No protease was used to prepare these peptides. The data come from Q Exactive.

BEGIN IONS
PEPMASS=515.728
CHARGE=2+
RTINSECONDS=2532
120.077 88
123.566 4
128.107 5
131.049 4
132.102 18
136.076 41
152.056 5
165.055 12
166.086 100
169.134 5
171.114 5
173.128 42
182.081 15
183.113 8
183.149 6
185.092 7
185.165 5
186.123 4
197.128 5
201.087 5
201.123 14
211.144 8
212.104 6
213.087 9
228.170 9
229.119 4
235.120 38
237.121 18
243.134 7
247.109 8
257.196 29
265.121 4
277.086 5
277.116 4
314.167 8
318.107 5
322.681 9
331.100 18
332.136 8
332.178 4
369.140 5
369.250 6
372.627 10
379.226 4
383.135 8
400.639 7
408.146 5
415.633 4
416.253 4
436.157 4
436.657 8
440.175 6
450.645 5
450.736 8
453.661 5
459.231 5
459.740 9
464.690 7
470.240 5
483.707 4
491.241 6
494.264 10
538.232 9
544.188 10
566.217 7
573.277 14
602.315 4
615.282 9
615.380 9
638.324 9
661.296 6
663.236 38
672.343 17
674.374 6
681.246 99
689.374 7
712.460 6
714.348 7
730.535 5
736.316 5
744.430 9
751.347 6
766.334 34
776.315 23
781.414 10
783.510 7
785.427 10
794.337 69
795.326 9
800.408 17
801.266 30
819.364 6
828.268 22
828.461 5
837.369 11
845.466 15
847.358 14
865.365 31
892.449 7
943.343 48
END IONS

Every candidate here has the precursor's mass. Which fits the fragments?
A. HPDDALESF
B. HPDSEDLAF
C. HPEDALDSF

HPDSEDLAF, choice B. The b and y ion matches total 3 for A, 7 for B and 3 for C.

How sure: secure, 99%
Assignments: 166.086 = y1; 681.246 = b6; 794.337 = b7; 235.120 = b2; 663.236 = b6-H2O; 766.334 = a7; 865.365 = b8; 776.315 = b7-H2O; 237.121 = y2; 847.358 = b8-H2O; 837.369 = a8; 544.188 = int PDSED; 332.136 = b3-H2O; 566.217 = b5